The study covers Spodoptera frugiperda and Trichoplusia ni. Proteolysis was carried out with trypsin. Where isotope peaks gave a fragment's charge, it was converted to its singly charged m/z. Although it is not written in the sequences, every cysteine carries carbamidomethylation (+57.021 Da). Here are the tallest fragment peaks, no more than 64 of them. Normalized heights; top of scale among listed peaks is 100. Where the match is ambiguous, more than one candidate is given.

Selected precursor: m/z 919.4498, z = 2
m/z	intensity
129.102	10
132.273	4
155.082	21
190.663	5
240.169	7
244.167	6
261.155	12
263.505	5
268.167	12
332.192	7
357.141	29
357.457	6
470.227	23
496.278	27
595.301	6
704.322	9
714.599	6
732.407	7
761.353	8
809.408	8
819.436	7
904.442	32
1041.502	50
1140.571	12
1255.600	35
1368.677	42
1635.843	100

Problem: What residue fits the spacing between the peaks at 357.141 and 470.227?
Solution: With a residue mass of 113.084, leucine or isoleucine (L/I) matches the gap of 113.086.

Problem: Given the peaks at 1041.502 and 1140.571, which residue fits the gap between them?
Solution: Taking the difference yields 99.069, in agreement with valine (V), residue mass 99.068.

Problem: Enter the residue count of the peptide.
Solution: Length: 17 residues.

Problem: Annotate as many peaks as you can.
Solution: y1-H2O at 129.102; internal PG at 155.082; y2 at 261.155; internal PGI at 268.167; y3 at 332.192; b4 at 357.141; b5 at 470.227; internal PGILD at 496.278; y6 at 704.322; y8 at 904.442; y9 at 1041.502; y10 at 1140.571; y11 at 1255.600; y12 at 1368.677; y15 at 1635.843

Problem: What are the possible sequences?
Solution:
#1 SDPGILDVHSIEQDANK, 99%

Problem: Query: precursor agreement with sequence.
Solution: Since the calculated m/z is 919.4500, the error works out to -0.2 ppm.